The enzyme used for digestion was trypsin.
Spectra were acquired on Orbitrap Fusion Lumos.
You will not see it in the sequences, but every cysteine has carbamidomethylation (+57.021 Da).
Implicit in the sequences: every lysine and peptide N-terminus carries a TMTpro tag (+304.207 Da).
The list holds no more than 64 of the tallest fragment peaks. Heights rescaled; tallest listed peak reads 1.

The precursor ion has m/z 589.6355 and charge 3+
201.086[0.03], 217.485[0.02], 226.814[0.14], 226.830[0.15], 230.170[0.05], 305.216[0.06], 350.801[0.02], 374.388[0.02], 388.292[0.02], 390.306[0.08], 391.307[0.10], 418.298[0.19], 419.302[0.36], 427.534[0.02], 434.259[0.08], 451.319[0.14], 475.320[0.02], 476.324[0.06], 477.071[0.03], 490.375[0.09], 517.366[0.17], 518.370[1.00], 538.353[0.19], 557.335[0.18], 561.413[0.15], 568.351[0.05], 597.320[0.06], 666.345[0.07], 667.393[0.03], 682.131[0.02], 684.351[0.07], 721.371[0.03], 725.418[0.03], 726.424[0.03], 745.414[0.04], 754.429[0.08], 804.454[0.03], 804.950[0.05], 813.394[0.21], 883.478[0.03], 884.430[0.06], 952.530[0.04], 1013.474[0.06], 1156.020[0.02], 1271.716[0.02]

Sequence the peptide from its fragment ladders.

The precursor at m/z 589.6355, charge 3+, has a neutral mass of 1765.885 Da.

Reading the y ions from the C-terminus, with water plus a proton (19.018) as the start:
y1 451.319: +432.301 = K(+304.21)
y2 538.353: +87.034 = S
y3 667.393: +129.040 = E
y4 754.429: +87.036 = S
From the final y ion to the full peptide (MH+): 1012.46 = unidentified residues

The b-ion series, read from the N-terminus, with a start of 1.007 (one proton):
b1 434.259: +433.252 = E with the terminal +304.21
b2 597.320: +163.061 = Y
b3 684.351: +87.031 = S
b4 813.394: +129.043 = E
b5 884.430: +71.036 = A
b6 1013.474: +129.044 = E

The peptide comes out as EYSEAESESK, calculated mass 1765.887 Da.

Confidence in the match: secure
Fragment ions: 305.216 = whole tag | 434.259 = b1 | 451.319 = y1 | 538.353 = y2 | 597.320 = b2 | 666.345 = b3-H2O | 667.393 = y3 | 684.351 = b3 | 754.429 = y4 | 813.394 = b4 | 884.430 = b5 | 1013.474 = b6